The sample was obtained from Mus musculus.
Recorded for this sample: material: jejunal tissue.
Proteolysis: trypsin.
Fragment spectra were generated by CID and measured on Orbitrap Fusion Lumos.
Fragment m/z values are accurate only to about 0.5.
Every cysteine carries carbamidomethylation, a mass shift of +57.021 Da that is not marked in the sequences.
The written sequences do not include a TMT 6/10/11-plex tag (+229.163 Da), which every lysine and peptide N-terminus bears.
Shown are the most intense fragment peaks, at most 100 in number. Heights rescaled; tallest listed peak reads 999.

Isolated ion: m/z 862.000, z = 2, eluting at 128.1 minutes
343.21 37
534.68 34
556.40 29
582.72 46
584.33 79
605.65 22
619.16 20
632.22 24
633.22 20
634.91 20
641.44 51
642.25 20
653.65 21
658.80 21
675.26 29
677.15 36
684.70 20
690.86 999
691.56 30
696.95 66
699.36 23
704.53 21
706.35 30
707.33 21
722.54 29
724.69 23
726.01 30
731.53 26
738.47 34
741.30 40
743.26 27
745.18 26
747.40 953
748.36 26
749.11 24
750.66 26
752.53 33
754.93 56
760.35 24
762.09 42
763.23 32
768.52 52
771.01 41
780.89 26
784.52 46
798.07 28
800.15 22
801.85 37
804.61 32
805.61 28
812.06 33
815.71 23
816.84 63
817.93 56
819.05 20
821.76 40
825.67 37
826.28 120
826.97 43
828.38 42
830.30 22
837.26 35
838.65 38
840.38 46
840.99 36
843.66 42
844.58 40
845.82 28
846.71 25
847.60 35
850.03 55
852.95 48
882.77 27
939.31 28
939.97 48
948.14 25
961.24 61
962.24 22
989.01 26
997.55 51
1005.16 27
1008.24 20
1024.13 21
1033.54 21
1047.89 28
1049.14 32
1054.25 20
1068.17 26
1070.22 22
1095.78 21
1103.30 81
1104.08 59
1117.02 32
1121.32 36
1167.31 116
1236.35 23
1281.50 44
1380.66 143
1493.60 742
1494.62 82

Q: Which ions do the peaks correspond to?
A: 699.36 -> b4, 997.55 -> b7 +ANL, 1167.31 -> b9 +AV, 1281.50 -> b10 +N, 1493.60 -> b12 +VI, 1380.66 -> y13 or b11, 1494.62 -> b12 iso1

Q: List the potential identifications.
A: LNEIANLAVNVIPN, 98%

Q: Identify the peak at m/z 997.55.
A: The signal at m/z 997.55 is annotated b7: the first 7 residues (LNEIANL), charge 1+.

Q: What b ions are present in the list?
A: b4, b7, b9, b10 and b12.